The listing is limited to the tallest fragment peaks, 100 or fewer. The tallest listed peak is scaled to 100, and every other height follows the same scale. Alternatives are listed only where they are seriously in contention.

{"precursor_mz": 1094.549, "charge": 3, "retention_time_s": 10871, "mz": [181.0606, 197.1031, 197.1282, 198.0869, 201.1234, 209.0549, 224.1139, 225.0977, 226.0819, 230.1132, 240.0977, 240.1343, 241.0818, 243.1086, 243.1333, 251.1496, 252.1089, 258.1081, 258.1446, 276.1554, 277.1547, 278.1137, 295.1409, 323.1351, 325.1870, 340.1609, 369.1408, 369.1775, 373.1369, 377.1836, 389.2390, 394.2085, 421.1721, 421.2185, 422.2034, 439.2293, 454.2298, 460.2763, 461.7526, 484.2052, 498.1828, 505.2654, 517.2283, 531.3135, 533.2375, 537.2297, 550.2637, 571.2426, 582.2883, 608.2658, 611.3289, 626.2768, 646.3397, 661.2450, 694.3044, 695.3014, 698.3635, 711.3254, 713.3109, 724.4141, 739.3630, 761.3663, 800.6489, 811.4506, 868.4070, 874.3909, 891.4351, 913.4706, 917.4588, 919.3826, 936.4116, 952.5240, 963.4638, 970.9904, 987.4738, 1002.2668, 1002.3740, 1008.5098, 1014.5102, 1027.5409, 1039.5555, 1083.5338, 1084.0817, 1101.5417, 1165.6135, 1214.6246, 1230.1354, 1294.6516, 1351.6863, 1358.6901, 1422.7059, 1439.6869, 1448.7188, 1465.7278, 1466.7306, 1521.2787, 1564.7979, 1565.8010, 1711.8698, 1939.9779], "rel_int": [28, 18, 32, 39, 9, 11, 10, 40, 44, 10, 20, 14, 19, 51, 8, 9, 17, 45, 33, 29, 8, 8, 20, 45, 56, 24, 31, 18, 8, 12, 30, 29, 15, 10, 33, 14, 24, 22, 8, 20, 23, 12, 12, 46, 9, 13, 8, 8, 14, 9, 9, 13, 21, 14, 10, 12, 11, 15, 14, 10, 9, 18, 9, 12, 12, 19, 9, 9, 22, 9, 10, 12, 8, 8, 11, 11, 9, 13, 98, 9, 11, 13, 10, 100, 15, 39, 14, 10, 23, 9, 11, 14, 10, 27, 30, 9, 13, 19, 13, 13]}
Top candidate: QNPVQEQEYLLDLFVNHISPGVDDAALEK (99%)
Mods: none; Chemical formula: C146H225N37O49; Intensity explained: 65%; Backbone bonds with an ion: 18 of 28; Protein match: Aconitate hydratase B (acn, Q8KEY9); Position in protein: 38-66; Observed mass: 3280.625 Da
Ion assignments: 276.1554 y2 | 389.2390 y3 | 460.2763 y4 | 531.3135 y5 | 646.3397 y6 | 761.3663 y7 | 917.4588 y9 | 1014.5102 y10 | 1101.5417 y11 | 1214.6246 y12 | 1351.6863 y13 | 1465.7278 y14 | 1564.7979 y15 | 1711.8698 y16 | 1939.9779 y18 | 243.1086 b2 | 340.1609 b3 | 439.2293 b4 | 258.1446 y2-18 | 1083.5338 y11-18 | 225.0977 b2-18 | 226.0819 b2-17 | 323.1351 b3-17 | 421.2185 b4-18 | 422.2034 b4-17 | 550.2637 b5-17 | 936.4116 b8-17 | 1439.6869 b12-18 | 197.1282 int(PV) | 201.1234 int(IS) | 224.1139 int(NH-28) | 230.1132 int(QE-28) | 240.0977 int(QE-18) | 243.1333 int(LE) | 251.1496 int(HI) | 252.1089 int(NH) | 258.1081 int(QE) | 277.1547 int(YL) | 325.1870 int(PVQ) | 369.1775 int(PGVD) | 373.1369 int(DDAA) | 421.1721 int(QEY) | 454.2298 int(PVQE) | 484.2052 int(PGVDD) | 505.2654 int(YLLD) | 582.2883 int(PVQEQ) | 711.3254 int(PVQEQE) | 1466.7306 y14+i | 1565.8010 y15+i

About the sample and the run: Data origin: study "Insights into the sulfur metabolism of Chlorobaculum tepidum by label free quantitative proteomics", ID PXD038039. The sample was prepared from Chlorobaculum tepidum TLS. Sample details: material: whole cell lysate; time: 20 hours post incubation. Proteins were subjected to digestion with trypsin. Fragmentation technique: HCD.